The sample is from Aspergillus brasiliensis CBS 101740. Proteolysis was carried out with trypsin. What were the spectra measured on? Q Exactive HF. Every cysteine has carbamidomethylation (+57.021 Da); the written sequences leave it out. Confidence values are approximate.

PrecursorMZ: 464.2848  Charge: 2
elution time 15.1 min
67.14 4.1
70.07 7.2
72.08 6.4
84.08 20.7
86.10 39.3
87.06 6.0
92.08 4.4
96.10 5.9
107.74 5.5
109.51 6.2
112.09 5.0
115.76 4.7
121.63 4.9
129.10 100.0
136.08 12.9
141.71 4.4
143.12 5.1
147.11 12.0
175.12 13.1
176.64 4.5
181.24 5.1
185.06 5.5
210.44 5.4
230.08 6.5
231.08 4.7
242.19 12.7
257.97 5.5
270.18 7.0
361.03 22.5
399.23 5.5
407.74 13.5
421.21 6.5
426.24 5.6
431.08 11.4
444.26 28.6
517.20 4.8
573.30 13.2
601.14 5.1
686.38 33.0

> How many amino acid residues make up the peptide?
Its length is 8 residues.

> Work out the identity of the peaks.
175.12 = y1, 444.26 = y4, 573.30 = y5, 686.38 = y6, 407.74 = y7(2+), 242.19 = b2, 426.24 = y4-H2O, 399.23 = y7-NH3(2+), 70.07 = Imm-P, 84.08 = Imm-K-NH3, 86.10 = Imm-L/I, 112.09 = Imm-R-NH3

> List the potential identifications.
LKLEPTAR (0.99)

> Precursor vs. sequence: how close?
The m/z should be 464.2847 in theory, so the error is +0.1 ppm.

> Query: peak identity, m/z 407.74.
Assignment for m/z 407.74: y7(2+), i.e. the last 7 residues (KLEPTAR), charge 2+.

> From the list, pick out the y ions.
y1, y4, y5, y6 and y7.